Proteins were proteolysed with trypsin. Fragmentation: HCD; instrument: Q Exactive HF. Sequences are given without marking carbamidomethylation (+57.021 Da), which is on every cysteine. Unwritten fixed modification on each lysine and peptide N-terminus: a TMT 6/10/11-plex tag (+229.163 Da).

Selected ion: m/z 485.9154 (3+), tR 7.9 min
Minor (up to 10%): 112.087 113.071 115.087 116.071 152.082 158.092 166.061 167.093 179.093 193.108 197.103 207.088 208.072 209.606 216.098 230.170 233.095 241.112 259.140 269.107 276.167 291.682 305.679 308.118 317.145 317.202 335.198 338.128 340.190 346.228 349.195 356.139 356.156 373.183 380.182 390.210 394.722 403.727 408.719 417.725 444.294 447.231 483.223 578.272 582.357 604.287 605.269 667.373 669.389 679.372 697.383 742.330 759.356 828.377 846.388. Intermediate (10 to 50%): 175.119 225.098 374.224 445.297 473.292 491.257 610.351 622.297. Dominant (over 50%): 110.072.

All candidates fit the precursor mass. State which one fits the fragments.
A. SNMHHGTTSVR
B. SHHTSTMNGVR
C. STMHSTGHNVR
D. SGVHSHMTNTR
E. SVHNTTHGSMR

(D)
b and y ion matches: 2 for A, 3 for B, 2 for C, 16 for D and 4 for E.

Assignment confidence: confident
Explained peaks: 110.072 imm. H, 112.087 imm. R-NH3, 158.092 y1-NH3+, 175.119 y1+, 197.103 int(HS-CO), 207.088 int(HS-H2O), 216.098 int(TN), 225.098 int(HS), 230.170 cleaved tag, 233.095 int(MT), 241.112 int(HM-CO), 259.140 y2-NH3+, 269.107 int(HM), 276.167 y2+, 305.679 b4++, 317.145 int(TNT), 317.202 b1+, 338.128 int(SHM-H2O), 340.190 b5-H2O++, 346.228 a2+, 349.195 b5++, 356.139 int(SHM), 373.183 y3-NH3+, 374.224 b2+, 380.182 y6++, 390.210 y3+, 408.719 b6-H2O++, 417.725 b6++, 445.297 a3+, 473.292 b3+, 483.223 y8-H2O++, 491.257 y4+, 582.357 a4+, 604.287 y5-H2O+, 605.269 y5-NH3+, 610.351 b4+, 622.297 y5+, 669.389 a5+, 679.372 b5-H2O+, 697.383 b5+, 742.330 y6-NH3+, 759.356 y6+, 828.377 y7-H2O+, 846.388 y7+